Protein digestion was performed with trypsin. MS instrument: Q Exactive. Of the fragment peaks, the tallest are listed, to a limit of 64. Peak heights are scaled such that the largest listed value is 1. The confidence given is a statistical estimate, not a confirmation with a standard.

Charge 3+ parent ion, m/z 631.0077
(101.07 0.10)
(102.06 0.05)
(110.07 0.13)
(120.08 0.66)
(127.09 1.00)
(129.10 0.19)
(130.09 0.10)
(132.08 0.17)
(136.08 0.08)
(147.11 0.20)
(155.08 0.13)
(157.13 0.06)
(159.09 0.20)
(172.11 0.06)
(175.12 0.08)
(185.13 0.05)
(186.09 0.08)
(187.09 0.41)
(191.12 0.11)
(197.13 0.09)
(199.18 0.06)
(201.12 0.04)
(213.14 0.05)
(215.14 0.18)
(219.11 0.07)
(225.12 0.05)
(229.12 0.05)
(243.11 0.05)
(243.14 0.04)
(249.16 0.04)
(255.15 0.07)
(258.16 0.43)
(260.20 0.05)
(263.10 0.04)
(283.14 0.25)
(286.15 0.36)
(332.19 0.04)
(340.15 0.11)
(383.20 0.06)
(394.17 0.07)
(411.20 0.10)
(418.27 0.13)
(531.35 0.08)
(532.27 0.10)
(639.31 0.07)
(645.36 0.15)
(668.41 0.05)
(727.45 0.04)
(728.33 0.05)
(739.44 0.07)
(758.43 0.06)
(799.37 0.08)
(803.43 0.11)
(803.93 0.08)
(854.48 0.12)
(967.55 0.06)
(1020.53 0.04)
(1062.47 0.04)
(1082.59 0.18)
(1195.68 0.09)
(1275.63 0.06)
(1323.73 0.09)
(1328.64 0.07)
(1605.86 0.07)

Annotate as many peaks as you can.
y(1) 147.11, y(2) 260.20, y(4) 418.27, y(5) 531.35, y(6) 668.41, y(7) 739.44, y(8) 854.48, y(9) 967.55, y(10) 1082.59, y(11) 1195.68, y(13) 1323.73, y(16) 1605.86, y(16)^2 803.43, b(2) 286.15, b(3) 383.20, y(1)-H2O 129.10, y(1)-NH3 130.09, y(4)-NH3^2 201.12, a(2) 258.16, int(GQG) 243.11, int(PGQ) 283.14, int(PGQGA) 411.20, Imm-Q 101.07, Imm-H 110.07, Imm-W 159.09

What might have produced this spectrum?
VWPGQGAIDLDAHLSALK
Estimated confidence: 99%